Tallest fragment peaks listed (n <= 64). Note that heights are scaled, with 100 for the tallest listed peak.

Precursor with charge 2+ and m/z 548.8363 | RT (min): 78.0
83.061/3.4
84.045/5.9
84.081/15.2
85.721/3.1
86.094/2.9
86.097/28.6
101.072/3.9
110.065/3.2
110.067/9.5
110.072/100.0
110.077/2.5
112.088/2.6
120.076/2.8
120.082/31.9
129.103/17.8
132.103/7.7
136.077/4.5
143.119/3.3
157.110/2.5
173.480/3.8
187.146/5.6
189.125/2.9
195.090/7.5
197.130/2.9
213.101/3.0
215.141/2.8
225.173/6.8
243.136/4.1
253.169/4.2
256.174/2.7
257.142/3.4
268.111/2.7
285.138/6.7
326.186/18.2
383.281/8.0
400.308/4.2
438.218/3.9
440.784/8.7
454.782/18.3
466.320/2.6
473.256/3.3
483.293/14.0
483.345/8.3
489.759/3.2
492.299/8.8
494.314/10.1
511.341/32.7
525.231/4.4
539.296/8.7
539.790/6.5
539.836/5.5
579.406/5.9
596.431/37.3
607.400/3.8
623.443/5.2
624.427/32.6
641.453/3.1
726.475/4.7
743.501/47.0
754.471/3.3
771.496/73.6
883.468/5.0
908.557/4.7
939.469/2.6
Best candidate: RLLQIFHGL
Est. probability: 0.99
Other candidates: none
Modified residues: none
Chemical formula: C52H85N15O11
Monoisotopic mass: 1095.6553 Da
Matched intensity: 75%
Precursor neutral mass: 1095.658 Da
Peak labels:
ion	m/z
imm. Q-NH3	84.045
imm. L/I	86.097
imm. Q	101.072
imm. H	110.072
imm. R-NH3	112.088
imm. F	120.082
y(1)	132.103
y(2)	189.125
internal HG	195.090
b(2)-NH3	253.169
b(4)²⁺	256.174
internal FH-CO	257.142
internal FH	285.138
y(3)	326.186
b(3)	383.281
b(7)²⁺	454.782
y(4)	473.256
b(8)²⁺	483.293
a(4)	483.345
b(4)-NH3	494.314
b(4)	511.341
p-H2O²⁺	539.836
a(5)	596.431
b(5)-NH3	607.400
b(5)	624.427
a(6)	743.501
b(6)-NH3	754.471
b(6)	771.496
b(7)	908.557

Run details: Derived from Homo sapiens. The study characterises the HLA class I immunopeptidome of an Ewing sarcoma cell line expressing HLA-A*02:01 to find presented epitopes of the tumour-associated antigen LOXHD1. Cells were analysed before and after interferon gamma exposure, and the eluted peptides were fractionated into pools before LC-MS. Sample conditions: run type: fraction series; strain: SK-N-MC expressing HLA-A*02:01; material: cells; health: Ewing sarcoma; treatment: interferon gamma; dose: 100 IU/mL; time: 24 h; extract: HLA class I peptides (bb7.2 immunoprecipitation); fraction: 5. There was no protease digestion in this experiment. Measured on Orbitrap Fusion (HCD).